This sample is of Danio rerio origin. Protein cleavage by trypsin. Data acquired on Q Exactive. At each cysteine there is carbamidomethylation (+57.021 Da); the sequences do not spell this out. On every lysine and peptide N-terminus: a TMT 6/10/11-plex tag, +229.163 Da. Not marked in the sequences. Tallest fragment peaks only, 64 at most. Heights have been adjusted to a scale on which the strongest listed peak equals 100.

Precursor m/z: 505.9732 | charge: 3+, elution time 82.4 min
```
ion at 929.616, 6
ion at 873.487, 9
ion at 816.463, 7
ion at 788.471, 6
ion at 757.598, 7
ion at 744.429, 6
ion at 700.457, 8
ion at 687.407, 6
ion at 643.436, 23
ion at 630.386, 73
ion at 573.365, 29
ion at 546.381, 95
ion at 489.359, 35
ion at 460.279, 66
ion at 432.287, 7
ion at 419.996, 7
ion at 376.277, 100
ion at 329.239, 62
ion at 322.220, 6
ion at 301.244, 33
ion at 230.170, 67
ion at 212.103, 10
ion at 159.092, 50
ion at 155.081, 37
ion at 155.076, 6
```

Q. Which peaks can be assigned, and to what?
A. 376.277 [y1 +K] | 489.359 [y2 +I] | 546.381 [y3 +G] | 643.436 [y4 +P] | 322.220 [y4^2+] | 700.457 [y5 +G] | 329.239 [b1 +V] | 460.279 [b2 +M] | 573.365 [b3 +L] | 630.386 [b4 +G] | 816.463 [b5 +W] | 873.487 [b6 +G] | 301.244 [a1] | 432.287 [a2] | 788.471 [a5] | 155.081 [internal GP] | 212.103 [internal GPG] | 159.092 [imm W] | 230.170 [tag ion]

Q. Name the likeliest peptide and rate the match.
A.
#1 VMLGWGPGIK [very high]

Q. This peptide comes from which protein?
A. Glutathione S-transferase 3, mitochondrial (mgst3a, Q7ZUH8), residues 135 to 144.

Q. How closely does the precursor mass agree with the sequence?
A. The deviation from the calculated m/z of 505.9756 is -4.7 ppm.

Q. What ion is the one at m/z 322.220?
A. mz=322.220; ion=y4^2+; description=the last 4 residues (PGIK), charge 2+

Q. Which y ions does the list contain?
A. y1, y2, y3, y4 and y5.